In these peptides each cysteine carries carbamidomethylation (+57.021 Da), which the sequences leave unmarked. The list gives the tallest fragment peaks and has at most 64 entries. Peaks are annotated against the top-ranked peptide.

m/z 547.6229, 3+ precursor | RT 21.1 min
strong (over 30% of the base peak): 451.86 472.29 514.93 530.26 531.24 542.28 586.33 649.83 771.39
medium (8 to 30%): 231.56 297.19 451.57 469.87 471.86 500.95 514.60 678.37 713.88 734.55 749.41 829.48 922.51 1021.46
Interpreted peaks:
* 472.29 = y4
* 586.33 = y5 +N
* 649.83 = y11^2
* 713.88 = y12^2 +K
* 771.39 = y13^2 +D
* 514.60 = y13^3
* 514.93 = y13^3 13C
Suggested sequence: VDKSQMTHKNPSLR
Match confidence: 90%
PTMs: none | Elemental formula: C68H117N23O22S | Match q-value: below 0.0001 | Protein: Adenylyl cyclase-associated protein (CTHT_0034130, G0S645) | Position in protein: 331-344 | Protein's organism: Chaetomium thermophilum | Measured neutral mass: 1639.847 Da | Order taken from the database: S4-K9, P11-R14

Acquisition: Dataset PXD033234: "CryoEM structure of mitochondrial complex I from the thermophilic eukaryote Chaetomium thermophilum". Source organism: Thermochaetoides thermophila. Mitochondrial complex I was purified from the thermophilic fungus Chaetomium thermophilum for a cryo-EM structure study. A single proteomic run checks the protein composition of the purified complex. Conditions of this sample: material: purified mitochondrial complex I. The proteins underwent trypsin digestion. Fragmentation was carried out by HCD, with Orbitrap Fusion Lumos as the instrument.